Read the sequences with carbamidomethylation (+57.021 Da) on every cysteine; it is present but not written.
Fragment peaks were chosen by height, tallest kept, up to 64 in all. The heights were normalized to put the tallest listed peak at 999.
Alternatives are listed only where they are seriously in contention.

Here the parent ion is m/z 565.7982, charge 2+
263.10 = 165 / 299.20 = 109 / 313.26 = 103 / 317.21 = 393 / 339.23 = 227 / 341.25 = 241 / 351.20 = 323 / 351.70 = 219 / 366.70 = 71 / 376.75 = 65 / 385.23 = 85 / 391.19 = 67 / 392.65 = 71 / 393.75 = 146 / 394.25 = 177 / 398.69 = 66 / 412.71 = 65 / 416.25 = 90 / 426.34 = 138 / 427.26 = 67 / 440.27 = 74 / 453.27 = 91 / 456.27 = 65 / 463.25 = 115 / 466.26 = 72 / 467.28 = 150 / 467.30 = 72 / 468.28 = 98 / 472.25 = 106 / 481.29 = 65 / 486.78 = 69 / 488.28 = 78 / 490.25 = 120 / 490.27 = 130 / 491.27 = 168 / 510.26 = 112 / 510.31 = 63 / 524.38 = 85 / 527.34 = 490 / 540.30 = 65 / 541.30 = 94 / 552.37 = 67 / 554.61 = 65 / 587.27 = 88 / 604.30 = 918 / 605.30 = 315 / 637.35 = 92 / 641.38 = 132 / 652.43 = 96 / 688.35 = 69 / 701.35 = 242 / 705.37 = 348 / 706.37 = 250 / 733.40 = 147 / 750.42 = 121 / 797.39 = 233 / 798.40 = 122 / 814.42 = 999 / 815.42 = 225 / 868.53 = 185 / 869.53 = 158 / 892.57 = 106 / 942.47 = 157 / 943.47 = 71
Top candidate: DM(ox)KVNPIQGL
Chance of being right: 99%
Modifications: oxidation on M2 | Chemical formula: C48H83N13O16S | Theoretical neutral mass: 1129.5801 Da | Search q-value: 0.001 | Taxon: Homo sapiens | Measured neutral mass: 1129.582 Da
What each peak is: 263.10 is b2+, 299.20 is y3-H2O+, 317.21 is y3+, 351.20 is b6++, 391.19 is b3+, 472.25 is b4-H2O+, 490.27 is b4+, 510.26 is y5-NH3+, 527.34 is y5+, 587.27 is b5-NH3+, 604.30 is b5+, 605.30 is b5+ M+1, 641.38 is y6+, 701.35 is b6+, 797.39 is b7-NH3+, 798.40 is b7-NH3+ M+1, 814.42 is b7+, 815.42 is b7+ M+1, 868.53 is y8+, 942.47 is b8+, 943.47 is b8+ M+1

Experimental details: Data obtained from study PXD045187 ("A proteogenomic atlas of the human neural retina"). Taxon: Homo sapiens. The sample was digested using chymotrypsin. Instrument of acquisition: timsTOF Pro 2. MS2 resolution: low (0.5 m/z tolerance).